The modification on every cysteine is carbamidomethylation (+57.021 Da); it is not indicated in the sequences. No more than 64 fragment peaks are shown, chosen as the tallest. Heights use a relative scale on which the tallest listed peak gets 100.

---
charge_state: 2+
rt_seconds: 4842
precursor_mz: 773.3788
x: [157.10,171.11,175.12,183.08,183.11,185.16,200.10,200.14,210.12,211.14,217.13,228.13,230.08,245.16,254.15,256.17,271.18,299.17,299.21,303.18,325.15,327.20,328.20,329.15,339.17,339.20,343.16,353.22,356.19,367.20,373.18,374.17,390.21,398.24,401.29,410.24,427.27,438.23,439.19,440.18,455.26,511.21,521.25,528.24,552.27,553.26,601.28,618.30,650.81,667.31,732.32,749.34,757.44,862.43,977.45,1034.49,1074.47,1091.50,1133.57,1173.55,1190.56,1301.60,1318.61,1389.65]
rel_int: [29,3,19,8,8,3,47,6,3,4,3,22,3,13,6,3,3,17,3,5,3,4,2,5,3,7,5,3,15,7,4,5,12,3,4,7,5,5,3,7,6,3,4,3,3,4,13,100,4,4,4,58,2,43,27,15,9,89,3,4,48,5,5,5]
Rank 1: GVAQVNDIMPMSQR
Certainty: very strong
Calculated mass: 1544.7439 Da
Precursor mass error: -0.6 ppm
Intensity explained: 82%
Bonds covered: 12 of 13
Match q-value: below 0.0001
Taxon: Ruegeria pomeroyi
Peak assignments: b2 157.10 | internal VA 171.11 | y1 175.12 | internal AQ 200.10 | a3 200.14 | b3-H2O 210.12 | b3 228.13 | internal ND 230.08 | internal VAQ 299.17 | y2 303.18 | a4 328.20 | internal VND 329.15 | b4-NH3 339.17 | internal NDI 343.16 | b4 356.19 | y3-NH3 373.18 | y3 390.21 | internal VAQV 398.24 | a5 427.27 | b5-NH3 438.23 | b5 455.26 | y4 521.25 | b6-NH3 552.27 | y5-NH3 601.28 | y5 618.30 | y11-H2O^2+ 650.81 | b7-NH3 667.31 | y6-NH3 732.32 | y6 749.34 | y7 862.43 | y8 977.45 | y9-NH3 1074.47 | y9 1091.50 | y10 1190.56 | y11-NH3 1301.60 | y11 1318.61 | y12 1389.65

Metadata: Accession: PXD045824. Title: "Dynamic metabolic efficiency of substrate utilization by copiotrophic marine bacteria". The study's record names Alteromonas macleodii and Ruegeria pomeroyi DSS-3. Sample details: strain: DSS-3; material: cells; medium: acetate. The protease here was trypsin. Mass spectrometer: Orbitrap Fusion.